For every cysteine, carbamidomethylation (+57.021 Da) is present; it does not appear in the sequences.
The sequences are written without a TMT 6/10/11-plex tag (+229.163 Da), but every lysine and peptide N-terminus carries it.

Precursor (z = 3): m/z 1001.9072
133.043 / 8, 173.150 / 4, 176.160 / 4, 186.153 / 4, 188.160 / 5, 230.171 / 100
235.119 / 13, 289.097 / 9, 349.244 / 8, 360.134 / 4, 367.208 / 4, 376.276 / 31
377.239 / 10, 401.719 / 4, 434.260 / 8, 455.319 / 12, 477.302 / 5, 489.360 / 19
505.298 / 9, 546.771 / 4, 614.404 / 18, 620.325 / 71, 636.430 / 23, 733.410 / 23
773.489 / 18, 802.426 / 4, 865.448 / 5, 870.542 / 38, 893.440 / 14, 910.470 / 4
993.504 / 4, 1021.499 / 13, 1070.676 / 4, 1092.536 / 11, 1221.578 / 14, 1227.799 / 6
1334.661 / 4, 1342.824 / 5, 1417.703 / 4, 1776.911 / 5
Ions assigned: [(376.276, "y1"), (489.360, "y2"), (636.430, "y3"), (773.489, "y4"), (870.542, "y5"), (1227.799, "y6"), (614.404, "y6²⁺"), (1342.824, "y7"), (377.239, "b1"), (434.260, "b2"), (505.298, "b3"), (620.325, "b4"), (733.410, "b5"), (893.440, "b6"), (1021.499, "b7"), (1092.536, "b8"), (1221.578, "b9"), (1334.661, "b10"), (1776.911, "b14"), (1417.703, "b11-H2O"), (349.244, "a1"), (477.302, "a3"), (865.448, "a6"), (993.504, "a7"), (235.119, "int(PH)"), (289.097, "int(CQ)"), (360.134, "int(CQA)"), (455.319, "int(KP)"), (133.043, "Imm-C(cam)"), (230.171, "tag ion")]
Shortlist:
* FGADICQAELTIIDKPHFIK	high, 99%
Chemical formula: C130[13C]12H226N29[15N]3O36S
Calculated monoisotopic mass: 3002.6872 Da
Mass error: +4.2 ppm
Share of listed intensity explained: 92%
Bonds covered: 17 of 19
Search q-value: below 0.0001
From protein: Titin (Ttn, A2ASS6)
Organism: Mus musculus
Measured neutral mass: 3002.700 Da
Order not shown by the fragments: T11-I13

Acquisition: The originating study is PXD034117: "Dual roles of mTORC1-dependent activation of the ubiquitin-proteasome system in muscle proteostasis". Derived from Mus musculus. The digesting enzyme was trypsin. Spectra from Q Exactive HF.